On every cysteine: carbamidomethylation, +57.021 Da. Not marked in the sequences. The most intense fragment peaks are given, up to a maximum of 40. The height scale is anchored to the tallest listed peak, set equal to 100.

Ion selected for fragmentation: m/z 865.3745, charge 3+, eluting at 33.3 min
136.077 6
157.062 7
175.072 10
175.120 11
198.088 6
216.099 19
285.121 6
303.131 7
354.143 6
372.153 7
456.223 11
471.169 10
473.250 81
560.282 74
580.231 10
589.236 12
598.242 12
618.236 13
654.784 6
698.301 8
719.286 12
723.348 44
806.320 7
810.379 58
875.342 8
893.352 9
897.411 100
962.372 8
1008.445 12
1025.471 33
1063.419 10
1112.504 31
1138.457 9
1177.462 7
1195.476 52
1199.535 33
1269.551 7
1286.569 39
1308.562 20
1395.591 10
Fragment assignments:
y8 897.411
y4 473.250
y5 560.282
y7 810.379
b12 1195.476
y6 723.348
y12 1286.569
y9 1025.471
y11 1199.535
y10 1112.504
b13 1308.562
int. SQ 216.099
b5 618.236
b12-H2O++ 589.236
y9-NH3 1008.445
b6 719.286
b12++ 598.242
y4-NH3 456.223
y1 175.120
a2 175.072
b4 471.169
b14 1395.591
b10-H2O 1063.419
b8 893.352
b11 1138.457
b8-H2O 875.342
b9-H2O 962.372
b14++ 698.301
y12-NH3 1269.551
int. SSQ 303.131
b7 806.320
b12-H2O 1177.462
b13++ 654.784
int. SQ-H2O 198.088
int. SSQ-H2O 285.121
imm Y 136.077
Likeliest peptide: SN[Deamidated]MHFTSSSTGGLSSSQSSYSPSNR, 0.95
Modified residues: deamidation on N2
Precursor mass error: +1.1 ppm
Intensity explained: 96%
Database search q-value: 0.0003
Neutral mass: 2593.102 Da
Residues whose order the peaks leave open: S1-H4, S9-G11, P22-N24

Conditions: Proteins were digested with trypsin. Spectra from Orbitrap Exploris 480, fragmentation method HCD.